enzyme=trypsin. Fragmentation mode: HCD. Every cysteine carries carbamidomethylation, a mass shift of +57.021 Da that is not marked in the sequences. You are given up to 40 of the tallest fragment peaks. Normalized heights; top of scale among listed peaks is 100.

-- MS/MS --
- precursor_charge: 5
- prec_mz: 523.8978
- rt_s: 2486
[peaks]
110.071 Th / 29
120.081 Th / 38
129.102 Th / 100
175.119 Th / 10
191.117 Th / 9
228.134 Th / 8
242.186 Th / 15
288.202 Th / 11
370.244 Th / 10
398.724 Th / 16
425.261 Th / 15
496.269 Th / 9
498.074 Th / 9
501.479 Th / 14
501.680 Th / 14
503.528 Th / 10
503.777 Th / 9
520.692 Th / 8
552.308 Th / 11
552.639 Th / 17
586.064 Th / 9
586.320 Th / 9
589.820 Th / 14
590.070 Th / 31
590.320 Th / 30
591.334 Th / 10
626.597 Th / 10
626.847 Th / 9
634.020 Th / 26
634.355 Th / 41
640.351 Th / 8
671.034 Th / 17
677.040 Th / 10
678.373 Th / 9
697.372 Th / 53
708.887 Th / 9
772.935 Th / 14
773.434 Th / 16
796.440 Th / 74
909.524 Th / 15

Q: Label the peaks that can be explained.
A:
175.119	y1
288.202	y2
425.261	y3
640.351	y5
697.372	y6
796.440	y7
398.724	y7^2
909.524	y8
708.887	y12^2
772.935	y13^2
591.334	y15^3
634.020	y17^3
242.186	b2
370.244	b3
773.434	b7
228.134	internal-VQ
110.071	H immonium
120.081	F immonium
634.355	y17^3 isotope

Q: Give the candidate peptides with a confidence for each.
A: IKQAFQGAVQKELQHIVGSQHIR (confidence 0.99)

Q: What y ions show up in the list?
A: y1, y2, y3, y5, y6, y7, y8, y12, y13, y15 and y17.

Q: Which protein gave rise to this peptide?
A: Tumor necrosis factor ligand superfamily member 11 (TNFSF11, O14788), residues 119 to 141.